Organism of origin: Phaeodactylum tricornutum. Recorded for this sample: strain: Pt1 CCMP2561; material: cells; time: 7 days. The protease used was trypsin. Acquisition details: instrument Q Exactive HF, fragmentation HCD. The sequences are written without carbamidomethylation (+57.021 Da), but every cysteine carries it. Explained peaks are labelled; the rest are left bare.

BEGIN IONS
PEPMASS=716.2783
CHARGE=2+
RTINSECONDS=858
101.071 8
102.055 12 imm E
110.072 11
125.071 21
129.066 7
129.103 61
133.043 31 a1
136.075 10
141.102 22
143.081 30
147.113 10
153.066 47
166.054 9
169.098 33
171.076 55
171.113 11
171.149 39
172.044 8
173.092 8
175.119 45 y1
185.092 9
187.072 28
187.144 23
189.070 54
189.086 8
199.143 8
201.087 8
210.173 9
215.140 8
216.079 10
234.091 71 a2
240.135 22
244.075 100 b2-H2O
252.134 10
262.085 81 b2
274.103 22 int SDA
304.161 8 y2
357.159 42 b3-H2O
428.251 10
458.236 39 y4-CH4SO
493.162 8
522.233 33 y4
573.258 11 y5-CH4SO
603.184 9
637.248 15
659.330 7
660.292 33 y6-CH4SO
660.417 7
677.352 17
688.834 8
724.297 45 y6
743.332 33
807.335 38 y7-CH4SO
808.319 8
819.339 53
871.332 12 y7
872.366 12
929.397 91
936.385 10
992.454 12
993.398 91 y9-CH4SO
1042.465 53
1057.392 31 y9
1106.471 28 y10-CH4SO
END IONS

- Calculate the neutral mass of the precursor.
  Multiplying (m/z − 1.00728) by 2 gives a neutral mass of 1430.542 Da.

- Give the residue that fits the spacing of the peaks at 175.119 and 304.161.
  Gap 129.042: glutamate (E), residue mass 129.043.

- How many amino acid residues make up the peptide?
  Peptide length = 12 residues.

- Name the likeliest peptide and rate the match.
  * CTLGEM[Oxidation]SDAM[Oxidation]ER [firm]

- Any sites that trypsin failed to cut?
  No missed cleavages.